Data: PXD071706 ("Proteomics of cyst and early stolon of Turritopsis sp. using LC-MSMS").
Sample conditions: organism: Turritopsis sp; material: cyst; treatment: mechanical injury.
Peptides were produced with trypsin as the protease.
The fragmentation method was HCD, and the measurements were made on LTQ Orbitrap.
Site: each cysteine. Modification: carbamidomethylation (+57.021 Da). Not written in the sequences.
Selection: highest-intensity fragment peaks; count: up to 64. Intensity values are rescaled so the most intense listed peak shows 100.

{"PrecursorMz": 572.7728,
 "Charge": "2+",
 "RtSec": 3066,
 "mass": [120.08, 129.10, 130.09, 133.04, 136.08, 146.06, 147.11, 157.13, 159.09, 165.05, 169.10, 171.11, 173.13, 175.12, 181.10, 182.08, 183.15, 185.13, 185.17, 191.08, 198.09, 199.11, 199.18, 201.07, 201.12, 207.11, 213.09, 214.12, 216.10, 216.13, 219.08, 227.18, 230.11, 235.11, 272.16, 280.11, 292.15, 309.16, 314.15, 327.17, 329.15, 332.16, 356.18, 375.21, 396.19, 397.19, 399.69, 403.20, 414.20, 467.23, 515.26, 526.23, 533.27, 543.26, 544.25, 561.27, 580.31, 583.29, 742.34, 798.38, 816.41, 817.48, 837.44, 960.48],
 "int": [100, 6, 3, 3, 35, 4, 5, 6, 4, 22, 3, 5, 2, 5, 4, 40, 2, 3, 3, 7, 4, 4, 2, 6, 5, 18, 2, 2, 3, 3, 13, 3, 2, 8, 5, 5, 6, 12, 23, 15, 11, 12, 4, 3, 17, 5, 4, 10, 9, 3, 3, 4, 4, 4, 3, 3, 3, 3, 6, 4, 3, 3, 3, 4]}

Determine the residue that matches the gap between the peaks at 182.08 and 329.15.
Taking the difference yields 147.07, in agreement with phenylalanine (F), residue mass 147.07.

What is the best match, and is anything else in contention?
1) MSLAPTQSFY: 99%

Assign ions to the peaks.
120.08  Imm-F
136.08  Imm-Y
157.13  internal-LA-CO
169.10  internal-AP
171.11  internal-PT-CO
173.13  internal-SL-CO
181.10  internal-PT-H2O
182.08  y1
185.13  internal-LA
191.08  a2
198.09  internal-QS-H2O
199.11  internal-PT
201.07  b2-H2O
201.12  internal-SL
207.11  internal-SF-CO
216.10  internal-QS
219.08  b2
230.11  internal-TQ
235.11  internal-SF
272.16  internal-SLA
309.16  internal-PTQ-H2O
314.15  b3-H2O
327.17  internal-PTQ
329.15  y2
332.16  b3
375.21  a4
403.20  b4
414.20  internal-PTQS
526.23  y4-H2O
561.27  internal-PTQSF
583.29  b6-H2O
742.34  y6
798.38  b8-H2O

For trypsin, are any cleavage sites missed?
It has none.

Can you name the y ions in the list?
y1, y2 and y6.